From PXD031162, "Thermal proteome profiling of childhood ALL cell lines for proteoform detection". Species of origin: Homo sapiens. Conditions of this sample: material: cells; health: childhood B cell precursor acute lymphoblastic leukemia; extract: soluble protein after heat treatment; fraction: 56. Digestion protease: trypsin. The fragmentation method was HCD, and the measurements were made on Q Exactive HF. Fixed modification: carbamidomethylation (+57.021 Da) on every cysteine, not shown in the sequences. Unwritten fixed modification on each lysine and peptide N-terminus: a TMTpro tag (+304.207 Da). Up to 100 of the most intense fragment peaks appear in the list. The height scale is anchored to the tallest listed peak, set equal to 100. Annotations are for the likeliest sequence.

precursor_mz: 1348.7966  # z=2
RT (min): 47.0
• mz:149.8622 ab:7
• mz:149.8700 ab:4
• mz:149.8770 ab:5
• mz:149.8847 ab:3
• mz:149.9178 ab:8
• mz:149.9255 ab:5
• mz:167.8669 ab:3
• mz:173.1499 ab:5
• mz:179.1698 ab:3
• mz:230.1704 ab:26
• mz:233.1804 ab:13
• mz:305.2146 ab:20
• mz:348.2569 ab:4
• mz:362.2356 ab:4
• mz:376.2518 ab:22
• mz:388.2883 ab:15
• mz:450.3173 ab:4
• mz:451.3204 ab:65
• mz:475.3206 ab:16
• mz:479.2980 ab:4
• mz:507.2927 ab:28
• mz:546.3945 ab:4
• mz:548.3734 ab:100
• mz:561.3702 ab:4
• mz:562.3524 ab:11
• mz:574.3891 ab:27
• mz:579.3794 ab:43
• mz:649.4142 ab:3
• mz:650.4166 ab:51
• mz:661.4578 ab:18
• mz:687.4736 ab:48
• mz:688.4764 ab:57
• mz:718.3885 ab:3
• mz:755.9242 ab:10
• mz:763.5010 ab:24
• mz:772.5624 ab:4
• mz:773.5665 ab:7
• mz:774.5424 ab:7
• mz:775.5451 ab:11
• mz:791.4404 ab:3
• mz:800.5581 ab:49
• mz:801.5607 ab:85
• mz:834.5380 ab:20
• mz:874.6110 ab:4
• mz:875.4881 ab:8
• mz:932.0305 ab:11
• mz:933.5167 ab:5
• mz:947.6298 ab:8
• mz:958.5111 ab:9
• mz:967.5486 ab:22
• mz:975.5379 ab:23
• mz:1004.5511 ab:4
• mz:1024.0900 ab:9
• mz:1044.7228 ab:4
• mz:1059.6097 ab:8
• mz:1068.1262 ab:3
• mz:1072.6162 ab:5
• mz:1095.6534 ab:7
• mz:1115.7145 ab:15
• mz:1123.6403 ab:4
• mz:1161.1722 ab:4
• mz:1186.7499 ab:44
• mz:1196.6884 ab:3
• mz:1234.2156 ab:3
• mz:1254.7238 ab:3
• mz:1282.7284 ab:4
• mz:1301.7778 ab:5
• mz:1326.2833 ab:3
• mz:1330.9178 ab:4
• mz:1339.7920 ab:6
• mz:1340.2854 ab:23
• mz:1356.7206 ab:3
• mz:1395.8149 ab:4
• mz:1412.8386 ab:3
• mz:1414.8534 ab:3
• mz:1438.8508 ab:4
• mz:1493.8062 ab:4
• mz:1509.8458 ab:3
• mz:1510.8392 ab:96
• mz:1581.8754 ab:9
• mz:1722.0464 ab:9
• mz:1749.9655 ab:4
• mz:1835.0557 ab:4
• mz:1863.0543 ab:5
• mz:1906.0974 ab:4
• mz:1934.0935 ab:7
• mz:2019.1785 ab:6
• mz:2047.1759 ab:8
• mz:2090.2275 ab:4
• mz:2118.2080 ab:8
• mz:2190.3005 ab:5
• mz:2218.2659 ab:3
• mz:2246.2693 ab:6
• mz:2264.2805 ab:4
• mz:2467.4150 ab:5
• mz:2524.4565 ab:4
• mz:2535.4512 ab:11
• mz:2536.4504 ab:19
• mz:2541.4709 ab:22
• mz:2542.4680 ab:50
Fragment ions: y1+ at 451.3204; y2+ at 579.3794; y3+ at 650.4166; y4+ at 763.5010; y5+ at 834.5380; y6+ at 947.6298; y8+ at 1115.7145; y9+ at 1186.7499; y10+ at 1301.7778; y11+ at 1414.8534; y14+ at 1722.0464; y18+ at 2190.3005; y18++ at 1095.6534; y19++ at 1161.1722; b1+ at 376.2518; b2+ at 507.2927; b4+ at 718.3885; b6+ at 975.5379; b9+ at 1282.7284; b10+ at 1395.8149; b11+ at 1510.8392; b11++ at 755.9242; b12+ at 1581.8754; b12++ at 791.4404; b14+ at 1749.9655; b14++ at 875.4881; b15+ at 1863.0543; b15++ at 932.0305; b16+ at 1934.0935; b16++ at 967.5486; b17+ at 2047.1759; b17++ at 1024.0900; b18+ at 2118.2080; b18++ at 1059.6097; b19+ at 2246.2693; b19++ at 1123.6403; y2-H2O+ at 561.3702; y2-NH3+ at 562.3524; b6-NH3+ at 958.5111; b11-NH3+ at 1493.8062; a1+ at 348.2569; a2+ at 479.2980; a15+ at 1835.0557; a16+ at 1906.0974; a17+ at 2019.1785; a18+ at 2090.2275; a19+ at 2218.2659; precursor-H2O++ at 1339.7920; precursor-NH3++ at 1340.2854; whole tag at 305.2146
Best candidate: AMPNTRPPIIDAPALALAQK
ID confidence: almost certain, 99%
Not ruled out: none found
Elemental formula: C109[13C]14H208N28[15N]4O32S
Bond coverage: 14 of 19
Order not shown by the fragments: P3-N4, T5-R6, P7-I9, P13-A14